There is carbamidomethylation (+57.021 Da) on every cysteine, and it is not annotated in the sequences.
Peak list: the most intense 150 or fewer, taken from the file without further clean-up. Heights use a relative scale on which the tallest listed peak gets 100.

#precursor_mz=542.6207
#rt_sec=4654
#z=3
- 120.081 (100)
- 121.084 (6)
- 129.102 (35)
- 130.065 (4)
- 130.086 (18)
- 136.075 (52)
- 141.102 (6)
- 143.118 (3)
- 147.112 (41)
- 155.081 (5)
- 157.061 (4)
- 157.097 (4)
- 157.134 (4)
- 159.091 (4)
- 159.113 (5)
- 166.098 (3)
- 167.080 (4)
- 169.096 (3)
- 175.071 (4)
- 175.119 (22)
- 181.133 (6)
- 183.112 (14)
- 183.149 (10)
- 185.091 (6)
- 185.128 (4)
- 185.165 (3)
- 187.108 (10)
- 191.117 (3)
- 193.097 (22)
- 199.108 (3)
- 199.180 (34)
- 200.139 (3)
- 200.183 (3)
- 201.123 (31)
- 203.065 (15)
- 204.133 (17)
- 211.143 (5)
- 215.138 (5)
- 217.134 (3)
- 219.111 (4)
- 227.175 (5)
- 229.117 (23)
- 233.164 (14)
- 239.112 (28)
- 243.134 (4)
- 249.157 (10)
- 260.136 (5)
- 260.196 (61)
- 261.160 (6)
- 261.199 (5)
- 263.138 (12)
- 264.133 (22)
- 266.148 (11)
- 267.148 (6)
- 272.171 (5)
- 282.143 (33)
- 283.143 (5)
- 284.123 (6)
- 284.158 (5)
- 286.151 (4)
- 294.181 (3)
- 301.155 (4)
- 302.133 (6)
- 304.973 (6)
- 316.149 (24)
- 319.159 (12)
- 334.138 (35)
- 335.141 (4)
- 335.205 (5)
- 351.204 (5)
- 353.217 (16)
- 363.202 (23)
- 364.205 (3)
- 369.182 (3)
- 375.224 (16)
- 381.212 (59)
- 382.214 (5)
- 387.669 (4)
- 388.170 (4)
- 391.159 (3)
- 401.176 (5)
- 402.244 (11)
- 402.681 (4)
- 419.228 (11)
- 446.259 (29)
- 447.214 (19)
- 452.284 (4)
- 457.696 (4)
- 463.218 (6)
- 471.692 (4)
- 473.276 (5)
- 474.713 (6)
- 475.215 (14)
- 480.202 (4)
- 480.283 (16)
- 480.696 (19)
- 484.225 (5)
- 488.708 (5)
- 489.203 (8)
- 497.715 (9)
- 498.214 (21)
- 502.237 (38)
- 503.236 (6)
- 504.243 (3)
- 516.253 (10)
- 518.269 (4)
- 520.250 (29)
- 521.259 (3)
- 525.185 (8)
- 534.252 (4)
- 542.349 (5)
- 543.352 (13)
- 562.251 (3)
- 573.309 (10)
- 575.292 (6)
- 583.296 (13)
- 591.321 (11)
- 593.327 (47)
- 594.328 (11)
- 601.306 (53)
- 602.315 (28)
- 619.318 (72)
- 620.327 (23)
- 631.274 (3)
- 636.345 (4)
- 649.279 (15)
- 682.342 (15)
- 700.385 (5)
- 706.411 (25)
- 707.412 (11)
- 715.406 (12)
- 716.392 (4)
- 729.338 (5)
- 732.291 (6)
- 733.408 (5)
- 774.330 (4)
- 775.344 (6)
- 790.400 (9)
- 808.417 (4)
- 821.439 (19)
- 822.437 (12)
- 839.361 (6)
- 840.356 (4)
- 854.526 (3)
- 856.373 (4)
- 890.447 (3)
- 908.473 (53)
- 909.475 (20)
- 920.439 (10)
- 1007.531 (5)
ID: HTPPSVVSDLFADIK
Confidence: secure, 99%
Chemical formula: C74H116N18O23 | Monoisotopic mass: 1624.8461 Da | Error: -3.6 ppm | Intensity explained: 53% | Cleavages seen: 11 of 14 | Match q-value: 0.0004 | Protein: Nesprin-2 (Syne2, Q6ZWQ0) | Location: 48-62 | Taxon: Mus musculus | Neutral mass: 1624.840 Da | Order taken from the database: H1-T2, P3-S5
Marked peaks: imm F 120.081; imm F M+1 121.084; y1-H2O 129.102; y1-NH3 130.086; y1 147.112; b2 239.112; y2 260.196; y2 M+1 261.199; int(PPS-H2O) 264.133; int(PSV-H2O) 266.148; int(PPS) 282.143; int(PPS) M+1 283.143; int(VSD-H2O) 284.123; int(PSV) 284.158; b6-H2O++ 301.155; int(VSD) 302.133; int(SDL) 316.149; int(FAD) 334.138; int(FAD) M+1 335.141; y3 375.224; int(PPSV) 381.212; int(PPSV) M+1 382.214; y4 446.259; int(SDLF) 463.218; int(PPSVV) 480.283; b5-H2O 502.237; b5-H2O M+1 503.236; b5-H2O M+2 504.243; b5 520.250; a6 591.321; y5 593.327; y5 M+1 594.328; b6-H2O 601.306; b6 619.318; b6 M+1 620.327; y6 706.411; y6 M+1 707.412; y7 821.439; y7 M+1 822.437; y8 908.473; y8 M+1 909.475; b9 920.439; y9 1007.531

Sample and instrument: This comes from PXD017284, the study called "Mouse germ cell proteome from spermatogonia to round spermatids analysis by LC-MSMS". Sample: Mus musculus. The sample: material: male germ cells; fraction: fraction 3. Digestion enzyme: trypsin. The instrument in this experiment was Q Exactive HF; ions were fragmented by HCD.